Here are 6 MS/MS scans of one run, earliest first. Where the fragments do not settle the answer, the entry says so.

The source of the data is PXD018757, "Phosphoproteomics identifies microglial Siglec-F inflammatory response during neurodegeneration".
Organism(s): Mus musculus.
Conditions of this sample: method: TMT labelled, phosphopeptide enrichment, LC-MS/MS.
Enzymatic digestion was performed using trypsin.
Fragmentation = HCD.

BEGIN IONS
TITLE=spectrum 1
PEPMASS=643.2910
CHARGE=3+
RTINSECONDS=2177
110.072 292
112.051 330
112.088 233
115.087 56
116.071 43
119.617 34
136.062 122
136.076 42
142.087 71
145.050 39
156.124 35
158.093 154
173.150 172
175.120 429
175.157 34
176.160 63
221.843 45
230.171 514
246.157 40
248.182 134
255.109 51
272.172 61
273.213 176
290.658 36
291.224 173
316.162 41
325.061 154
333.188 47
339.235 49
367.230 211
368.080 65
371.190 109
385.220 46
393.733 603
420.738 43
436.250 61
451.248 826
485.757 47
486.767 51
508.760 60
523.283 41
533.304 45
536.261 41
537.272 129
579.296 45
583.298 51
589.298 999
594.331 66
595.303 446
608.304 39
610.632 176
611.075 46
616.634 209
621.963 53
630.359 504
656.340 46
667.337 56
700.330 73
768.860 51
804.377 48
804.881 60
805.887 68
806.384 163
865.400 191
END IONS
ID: (tmt)-HS(ph)SGSM(ox)DDRPSISAR
Assignment confidence: 55%
Alternatives: (tmt)-HSS(ph)GSM(ox)DDRPSISAR [30%]; (tmt)-HSSGS(ph)M(ox)DDRPSISAR [15%]
Protein match: Small G protein signaling modulator 1 (Sgsm1, Q8BPQ7) | Location: 228-242
Identified fragments for the leading candidate:
m/z 175.12: y1
m/z 246.16: y2
m/z 333.19: y3
m/z 533.30: y5
m/z 630.36: y6
m/z 393.73: y7^2+
m/z 451.25: y8^2+
m/z 508.76: y9^2+
m/z 367.23: b1
m/z 158.09: y1-NH3
m/z 316.16: y3-NH3
m/z 385.22: y7-NH3^2+
m/z 436.25: b2-H3PO4
m/z 523.28: b3-H3PO4
m/z 290.66: b4-H3PO4^2+
m/z 667.34: b5-H3PO4
m/z 339.24: a1
m/z 610.63: precursor-H3PO4^3+
m/z 621.96: precursor-CH4SO^3+
m/z 110.07: imm. H
m/z 112.09: imm. R-NH3
m/z 230.17: intact tag

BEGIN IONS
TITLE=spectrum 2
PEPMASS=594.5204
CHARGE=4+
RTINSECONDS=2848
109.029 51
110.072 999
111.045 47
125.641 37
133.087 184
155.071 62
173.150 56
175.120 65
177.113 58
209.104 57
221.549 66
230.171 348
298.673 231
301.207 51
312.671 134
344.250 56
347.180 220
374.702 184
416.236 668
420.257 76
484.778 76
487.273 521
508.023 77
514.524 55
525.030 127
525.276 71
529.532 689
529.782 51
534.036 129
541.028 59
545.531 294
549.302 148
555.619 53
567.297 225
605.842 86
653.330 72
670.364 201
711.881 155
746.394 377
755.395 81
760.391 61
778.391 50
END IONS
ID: (tmt)-ADAHS(ph)M(ox)ELEEK(tmt)THS(ph)R
Assignment confidence: 65%
Alternatives: (tmt)-ADAHS(ph)M(ox)ELEEK(tmt)T(ph)HSR [35%]
Protein match: Secretogranin-1 (Chgb, P16014) | Location: 216-230
Identified fragments for the leading candidate:
m/z 175.12: y1
m/z 301.21: b1
m/z 416.24: b2
m/z 487.27: b3
m/z 312.67: b4^2+
m/z 420.26: y5-H3PO4^2+
m/z 484.78: y6-H3PO4^2+
m/z 549.30: y7-H3PO4^2+
m/z 605.84: y8-H3PO4^2+
m/z 670.36: y9-H3PO4^2+
m/z 347.18: b5-H3PO4^2+
m/z 209.10: int(AH)
m/z 110.07: imm. H
m/z 230.17: intact tag

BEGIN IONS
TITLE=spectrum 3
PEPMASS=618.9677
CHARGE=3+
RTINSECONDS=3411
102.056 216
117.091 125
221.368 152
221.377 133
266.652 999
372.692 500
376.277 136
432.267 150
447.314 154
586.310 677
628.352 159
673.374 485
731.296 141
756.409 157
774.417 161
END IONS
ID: (tmt)-NSLETVGT(ph)PDSGRGR
Assignment confidence: 90%
Alternatives: -
Mods: a TMT 6/10/11-plex tag on the N-terminus and phosphorylation on T8 | Protein match: Synaptotagmin-7 (Syt7, Q9R0N7) | Location: 51-65 | Residues the ladder does not order: N1-E4, V6-T8, P9-D10, S11-R15
Identified fragments:
m/z 266.65: y5^2+
m/z 372.69: y7^2+
m/z 673.37: b4
m/z 774.42: b5
m/z 756.41: b5-H2O
m/z 586.31: precursor-H3PO4^3+
m/z 102.06: imm. E

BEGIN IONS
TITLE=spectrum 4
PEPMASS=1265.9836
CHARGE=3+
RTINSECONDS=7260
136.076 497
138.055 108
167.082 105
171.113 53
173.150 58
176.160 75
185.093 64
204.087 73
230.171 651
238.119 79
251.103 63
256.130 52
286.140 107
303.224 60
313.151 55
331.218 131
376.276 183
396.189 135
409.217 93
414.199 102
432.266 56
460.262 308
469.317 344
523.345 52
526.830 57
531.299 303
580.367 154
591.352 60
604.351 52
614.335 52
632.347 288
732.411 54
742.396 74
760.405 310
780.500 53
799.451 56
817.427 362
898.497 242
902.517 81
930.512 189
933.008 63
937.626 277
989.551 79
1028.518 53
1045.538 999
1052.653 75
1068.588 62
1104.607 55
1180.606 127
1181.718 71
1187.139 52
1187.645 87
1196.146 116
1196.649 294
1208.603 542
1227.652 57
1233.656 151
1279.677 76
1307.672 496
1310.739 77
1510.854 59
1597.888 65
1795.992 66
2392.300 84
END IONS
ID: (tmt)-TEATQGLDYVPSAGTIS(ph)PTSSLEEDK(tmt)GFK(tmt)
Assignment confidence: 99%
Alternatives: -
Mods: a TMT 6/10/11-plex tag on the N-terminus, phosphorylation on S17, a TMT 6/10/11-plex tag on K26 and a TMT 6/10/11-plex tag on K29 | Protein match: Microtubule-associated protein 1A (Map1a, Q9QYR6) | Location: 879-907 | Residues the ladder does not order: P11-S17, P18-T19, S21-L22
Identified fragments:
m/z 376.28: y1
m/z 523.35: y2
m/z 580.37: y3
m/z 937.63: y4
m/z 469.32: y4^2+
m/z 1052.65: y5
m/z 526.83: y5^2+
m/z 591.35: y6^2+
m/z 1310.74: y7
m/z 1510.85: y9
m/z 1597.89: y10
m/z 799.45: y10^2+
m/z 1795.99: y12
m/z 898.50: y12^2+
m/z 331.22: b1
m/z 460.26: b2
m/z 531.30: b3
m/z 632.35: b4
m/z 760.41: b5
m/z 817.43: b6
m/z 930.51: b7
m/z 1045.54: b8
m/z 1208.60: b9
m/z 1307.67: b10
m/z 933.01: y13-H3PO4^2+
m/z 989.55: y14-H3PO4^2+
m/z 1068.59: y16-H3PO4^2+
m/z 1196.15: y19-H3PO4^2+
m/z 614.34: b4-H2O
m/z 742.40: b5-H2O
m/z 1028.52: b8-NH3
m/z 303.22: a1
m/z 432.27: a2
m/z 604.35: a4
m/z 732.41: a5
m/z 902.52: a7
m/z 1180.61: a9
m/z 1279.68: a10
m/z 167.08: int(PS-H2O)
m/z 171.11: int(GL)
m/z 185.09: int(PS)
m/z 238.12: int(PSA-H2O)
m/z 256.13: int(PSA)
m/z 286.14: int(GLD)
m/z 313.15: int(PSAG)
m/z 414.20: int(QGLD)
m/z 136.08: imm. Y
m/z 230.17: intact tag
m/z 1196.65: y19-H3PO4^2+ iso1

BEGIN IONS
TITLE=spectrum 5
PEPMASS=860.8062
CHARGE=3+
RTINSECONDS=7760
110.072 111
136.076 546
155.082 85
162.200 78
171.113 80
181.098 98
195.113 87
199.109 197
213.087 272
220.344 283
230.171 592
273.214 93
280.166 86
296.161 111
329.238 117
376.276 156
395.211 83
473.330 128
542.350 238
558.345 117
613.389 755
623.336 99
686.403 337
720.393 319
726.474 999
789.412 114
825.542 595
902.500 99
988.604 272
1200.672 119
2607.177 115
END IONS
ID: (tmt)-VNVALVYPPTPTVIS(ph)PC(cam)SK(tmt)
Assignment confidence: 99%
Alternatives: -
Mods: a TMT 6/10/11-plex tag on the N-terminus, phosphorylation on S15, carbamidomethylation on C17 and a TMT 6/10/11-plex tag on K19 | Protein match: Malignant fibrous histiocytoma-amplified sequence 1 homolog (Mfhas1, Q3V1N1) | Location: 1020-1038 | Residues the ladder does not order: N2-V3, P8-S15, C17-S18
Identified fragments:
m/z 376.28: y1
m/z 623.34: y3
m/z 720.39: y4
m/z 329.24: b1
m/z 542.35: b3
m/z 613.39: b4
m/z 726.47: b5
m/z 825.54: b6
m/z 988.60: b7
m/z 789.41: y5-H3PO4
m/z 395.21: y5-H3PO4^2+
m/z 902.50: y6-H3PO4
m/z 171.11: int(VA)
m/z 181.10: int(PT-H2O)
m/z 195.11: int(PP)
m/z 199.11: int(PT)
m/z 296.16: int(PPT)
m/z 136.08: imm. Y
m/z 230.17: intact tag

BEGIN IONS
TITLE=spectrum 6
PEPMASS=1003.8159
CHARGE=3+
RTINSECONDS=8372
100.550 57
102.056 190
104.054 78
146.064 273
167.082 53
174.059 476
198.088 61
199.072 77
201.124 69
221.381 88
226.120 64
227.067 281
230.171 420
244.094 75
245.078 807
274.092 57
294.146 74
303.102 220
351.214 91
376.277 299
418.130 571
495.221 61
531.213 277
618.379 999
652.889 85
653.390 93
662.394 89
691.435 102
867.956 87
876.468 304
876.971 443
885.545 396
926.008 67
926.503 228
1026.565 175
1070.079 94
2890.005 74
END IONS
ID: (ac)-MEDIDQSSLVSSSADS(ph)PPRPPPAFK(tmt)
Assignment confidence: 85%
Alternatives: -
Mods: acetylation on the N-terminus, phosphorylation on S16 and a TMT 6/10/11-plex tag on K25 | Protein match: Reticulon-4 (Rtn4, Q99P72) | Location: 1-25 | Residues the ladder does not order: D5-S16, P17-R19, P22-F24
Identified fragments:
m/z 376.28: y1
m/z 691.44: y4
m/z 885.55: y6
m/z 618.38: y9^2+
m/z 174.06: b1
m/z 303.10: b2
m/z 418.13: b3
m/z 531.21: b4
m/z 652.89: y10-H3PO4^2+
m/z 876.47: y15-H3PO4^2+
m/z 926.01: y16-H3PO4^2+
m/z 146.06: a1
m/z 201.12: int(SL)
m/z 227.07: int(ED-H2O)
m/z 244.09: int(DQ)
m/z 245.08: int(ED)
m/z 351.21: int(PPR)
m/z 102.06: imm. E
m/z 104.05: imm. M
m/z 230.17: intact tag
m/z 653.39: y10-H3PO4^2+ iso1
m/z 876.97: y15-H3PO4^2+ iso1